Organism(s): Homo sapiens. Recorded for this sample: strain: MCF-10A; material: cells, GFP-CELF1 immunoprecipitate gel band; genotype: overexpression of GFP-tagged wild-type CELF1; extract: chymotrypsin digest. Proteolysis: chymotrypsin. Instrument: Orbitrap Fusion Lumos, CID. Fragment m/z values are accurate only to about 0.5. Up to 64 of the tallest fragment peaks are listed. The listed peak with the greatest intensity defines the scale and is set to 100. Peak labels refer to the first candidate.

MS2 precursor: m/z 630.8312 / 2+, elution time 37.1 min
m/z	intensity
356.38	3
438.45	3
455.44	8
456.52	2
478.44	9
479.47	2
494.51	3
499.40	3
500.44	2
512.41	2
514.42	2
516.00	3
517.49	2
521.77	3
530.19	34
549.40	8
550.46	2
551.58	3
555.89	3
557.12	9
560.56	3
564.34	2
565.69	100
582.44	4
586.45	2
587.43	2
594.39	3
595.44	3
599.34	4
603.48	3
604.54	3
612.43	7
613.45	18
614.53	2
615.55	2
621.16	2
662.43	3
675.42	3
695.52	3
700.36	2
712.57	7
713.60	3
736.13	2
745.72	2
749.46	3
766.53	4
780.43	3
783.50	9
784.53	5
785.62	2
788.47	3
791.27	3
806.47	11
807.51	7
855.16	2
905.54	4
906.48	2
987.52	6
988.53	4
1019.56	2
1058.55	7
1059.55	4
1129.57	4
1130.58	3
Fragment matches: {"478.44": "y5", "549.40": "y6", "662.43": "y7", "749.46": "y8", "806.47": "y9", "905.54": "y10", "1019.56": "y11", "356.38": "b4", "455.44": "b5", "512.41": "b6", "599.34": "b7", "712.57": "b8", "783.50": "b9", "987.52": "b11", "1058.55": "b12", "1129.57": "b13", "788.47": "y9-H2O", "582.44": "b7-NH3", "695.52": "b8-NH3", "766.53": "b9-NH3", "456.52": "b5 iso1", "479.47": "y5 iso1", "550.46": "y6 iso1", "713.60": "b8 iso1", "784.53": "b9 iso1", "807.51": "y9 iso1", "906.48": "y10 iso1", "988.53": "b11 iso1", "1059.55": "b12 iso1", "1130.58": "b13 iso1"}
Possible peptides:
1) AGLNVGSLAGM[Oxidation]AAL | high
Modified residues: oxidation on M11; Monoisotopic mass: 1259.6544 Da; Error: -5.2 ppm; Share of listed intensity explained: 37%; Bonds covered: 10 of 13; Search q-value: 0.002; Protein: CUGBP Elav-like family member 1 (CELF1, Q92879); Position in protein: 326-339; Precursor neutral mass: 1259.648 Da; Cleavage: one end was not made by the enzyme; Order taken from the database: A1-L3, G10-M11